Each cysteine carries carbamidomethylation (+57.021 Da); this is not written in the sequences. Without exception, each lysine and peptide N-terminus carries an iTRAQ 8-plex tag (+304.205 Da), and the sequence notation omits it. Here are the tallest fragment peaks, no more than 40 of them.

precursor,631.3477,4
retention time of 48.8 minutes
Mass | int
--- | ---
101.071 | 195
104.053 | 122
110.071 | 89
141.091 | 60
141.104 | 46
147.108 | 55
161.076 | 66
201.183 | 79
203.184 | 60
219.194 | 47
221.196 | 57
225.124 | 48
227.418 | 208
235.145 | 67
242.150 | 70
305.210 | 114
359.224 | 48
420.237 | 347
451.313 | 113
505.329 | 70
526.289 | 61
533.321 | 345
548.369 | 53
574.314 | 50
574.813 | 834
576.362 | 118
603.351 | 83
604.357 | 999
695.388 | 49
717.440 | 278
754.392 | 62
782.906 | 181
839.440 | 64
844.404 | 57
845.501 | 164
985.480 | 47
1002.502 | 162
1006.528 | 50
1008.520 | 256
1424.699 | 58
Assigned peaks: 451.313 -> y1 +K, 695.388 -> y3 +DE, 526.289 -> y6(2+) +AER, 574.813 -> y7(2+) +P, 754.392 -> y10(2+) +MLD, 782.906 -> y11(2+) +G, 839.440 -> y12(2+) +L, 420.237 -> b1 +D, 533.321 -> b2 +L, 604.357 -> b3 +A, 717.440 -> b4 +I, 845.501 -> b5 +Q, 505.329 -> a2, 576.362 -> a3, 242.150 -> internal-IQ, 101.071 -> Q immonium, 104.053 -> M immonium, 305.210 -> whole tag
Proposed sequence: DLAIQLGMLDPAERDEK (very strong, 99%)
Precursor mass error: -2.2 ppm | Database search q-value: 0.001 | Precursor neutral mass: 2521.362 Da | Order not shown by the fragments: M8-D10, A12-R14, D15-E16

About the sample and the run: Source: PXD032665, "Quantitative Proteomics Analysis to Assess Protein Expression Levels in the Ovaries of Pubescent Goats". The sample was sourced from Capra hircus. Sample conditions: strain: Anhui white goat; material: ovary; itraq mix: prepubertal and pubertal ovaries. Cleavage enzyme: trypsin. The measurements were made on Q Exactive HF.